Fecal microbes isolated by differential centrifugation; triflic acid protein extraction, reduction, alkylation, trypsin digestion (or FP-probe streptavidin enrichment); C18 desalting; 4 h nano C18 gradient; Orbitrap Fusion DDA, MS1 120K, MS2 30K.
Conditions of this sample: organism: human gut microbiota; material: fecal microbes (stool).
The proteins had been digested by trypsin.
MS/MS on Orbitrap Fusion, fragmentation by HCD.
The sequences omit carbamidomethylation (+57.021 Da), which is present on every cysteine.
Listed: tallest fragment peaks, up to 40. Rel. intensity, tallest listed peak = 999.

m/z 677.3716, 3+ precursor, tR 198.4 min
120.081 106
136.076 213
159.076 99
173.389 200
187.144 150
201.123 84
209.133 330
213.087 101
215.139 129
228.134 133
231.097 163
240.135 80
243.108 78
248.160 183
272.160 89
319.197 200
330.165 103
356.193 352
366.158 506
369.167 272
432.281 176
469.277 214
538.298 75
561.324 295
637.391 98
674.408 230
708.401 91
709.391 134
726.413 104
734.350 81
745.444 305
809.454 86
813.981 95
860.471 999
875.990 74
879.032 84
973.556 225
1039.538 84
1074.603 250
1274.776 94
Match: LNQIGTVTETLDAIELATK
Estimated confidence: secure
Modified residues: none
Molecular formula: C88H152N22O32
Theoretical neutral mass: 2029.0943 Da
Precursor error: -0.7 ppm
Share of listed intensity explained: 69%
Backbone bonds with an ion: 13 of 18
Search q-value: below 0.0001
What each peak is:
120.081 106 unassigned
136.076 213 unassigned
159.076 99 internal GT
173.389 200 unassigned
187.144 150 internal TL-28
201.123 84 internal TV
209.133 330 unassigned
213.087 101 internal TE-18
215.139 129 internal TL
228.134 133 b2
231.097 163 internal TE
240.135 80 unassigned
243.108 78 internal NQ
248.160 183 y2
272.160 89 y5-18^2
319.197 200 y3
330.165 103 internal VTE
356.193 352 b3
366.158 506 unassigned
369.167 272 unassigned
432.281 176 y4
469.277 214 b4
538.298 75 unassigned
561.324 295 y5
637.391 98 unassigned
674.408 230 y6
708.401 91 b7-18
709.391 134 b7-17
726.413 104 b7
734.350 81 unassigned
745.444 305 y7
809.454 86 b8-18
813.981 95 unassigned
860.471 999 y8
875.990 74 unassigned
879.032 84 unassigned
973.556 225 y9
1039.538 84 b10-18
1074.603 250 y10
1274.776 94 unassigned